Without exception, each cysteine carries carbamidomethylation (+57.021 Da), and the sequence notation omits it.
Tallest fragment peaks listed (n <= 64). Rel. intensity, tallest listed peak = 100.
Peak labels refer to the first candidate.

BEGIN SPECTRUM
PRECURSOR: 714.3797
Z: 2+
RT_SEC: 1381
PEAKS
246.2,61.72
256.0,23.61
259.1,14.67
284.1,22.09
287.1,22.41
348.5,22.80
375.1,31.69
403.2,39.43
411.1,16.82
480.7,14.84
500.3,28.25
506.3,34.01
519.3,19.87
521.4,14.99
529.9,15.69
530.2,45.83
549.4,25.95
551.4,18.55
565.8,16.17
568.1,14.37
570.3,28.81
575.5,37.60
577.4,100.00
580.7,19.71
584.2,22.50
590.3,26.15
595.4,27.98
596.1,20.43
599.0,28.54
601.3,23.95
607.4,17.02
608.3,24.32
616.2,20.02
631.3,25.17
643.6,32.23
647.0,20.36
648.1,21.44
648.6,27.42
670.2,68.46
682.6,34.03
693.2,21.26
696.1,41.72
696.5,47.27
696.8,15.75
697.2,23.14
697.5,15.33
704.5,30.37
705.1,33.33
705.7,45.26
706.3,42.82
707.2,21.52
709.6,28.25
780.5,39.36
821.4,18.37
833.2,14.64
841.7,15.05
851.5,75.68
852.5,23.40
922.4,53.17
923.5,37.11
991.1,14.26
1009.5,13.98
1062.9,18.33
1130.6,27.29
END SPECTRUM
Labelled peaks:
* 521.4 = y5
* 608.3 = y6
* 709.6 = y7
* 780.5 = y8
* 851.5 = y9
* 922.4 = y10
* 530.2 = y11²⁺
* 1130.6 = y12
* 601.3 = y13²⁺
* 506.3 = b5
* 577.4 = b6
* 648.6 = b7
* 590.3 = y6-H2O
* 549.4 = a6
* 705.7 = prec-H2O²⁺
* 706.3 = prec-NH3²⁺
* 852.5 = y9 M+1
* 923.5 = y10 M+1
Best candidate: LIAAHAAATSTASSR, probability 0.99
Cleavages seen: 9 of 14 | Source protein: Uncharacterized protein (AB1Y20_006466, A0AB34J0E2) | Order not fixed by the main ion series: T11-R15

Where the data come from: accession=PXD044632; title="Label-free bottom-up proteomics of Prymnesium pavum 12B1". Taxonomy: Prymnesium parvum. Experimental condition: strain: 12B1; material: lyophilized cell pellet; extract: tryptic peptides (urea/SDS lysate). Proteins were proteolysed with trypsin. Spectra were acquired by CID fragmentation; the instrument was Orbitrap Fusion. Fragments were measured at unit resolution, so match them within 0.5 m/z.